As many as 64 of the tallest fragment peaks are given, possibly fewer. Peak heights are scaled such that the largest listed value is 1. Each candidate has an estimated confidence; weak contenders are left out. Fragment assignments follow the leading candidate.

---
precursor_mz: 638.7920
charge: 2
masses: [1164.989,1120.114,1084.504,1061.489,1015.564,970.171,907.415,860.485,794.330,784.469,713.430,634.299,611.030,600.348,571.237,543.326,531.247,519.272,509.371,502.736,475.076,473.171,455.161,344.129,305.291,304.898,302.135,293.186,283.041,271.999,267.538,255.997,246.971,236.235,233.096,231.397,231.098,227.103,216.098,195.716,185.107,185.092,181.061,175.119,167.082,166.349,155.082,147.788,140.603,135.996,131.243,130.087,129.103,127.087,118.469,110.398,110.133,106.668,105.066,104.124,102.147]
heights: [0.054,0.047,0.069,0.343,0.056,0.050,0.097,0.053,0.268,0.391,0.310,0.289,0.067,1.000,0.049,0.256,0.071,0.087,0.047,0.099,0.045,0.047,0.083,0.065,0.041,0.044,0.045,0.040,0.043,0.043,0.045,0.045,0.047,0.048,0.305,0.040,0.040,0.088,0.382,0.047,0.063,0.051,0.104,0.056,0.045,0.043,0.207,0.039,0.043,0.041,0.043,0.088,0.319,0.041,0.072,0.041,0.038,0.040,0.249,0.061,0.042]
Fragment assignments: 175.119 -> y1 | 216.098 -> b2 | 502.736 -> y8++ | 519.272 -> y4 | 531.247 -> y9++ | 634.299 -> y5 | 794.330 -> y6 | 907.415 -> y7 | 1061.489 -> y9
Top candidate: SQGPLC[+57.0215]DALC[+57.0215]R (99%)
PTMs: carbamidomethylation on C6 and carbamidomethylation on C10
Elemental formula: C50H85N17O18S2
Bonds covered: 7 of 10
Observed mass: 1275.569 Da

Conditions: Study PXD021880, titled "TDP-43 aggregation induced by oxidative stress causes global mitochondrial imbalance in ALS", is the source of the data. Species sampled: Mus musculus. For digestion, trypsin was used. The data come from Q Exactive HF. Charge deconvolution was applied to those fragments whose charge was readable.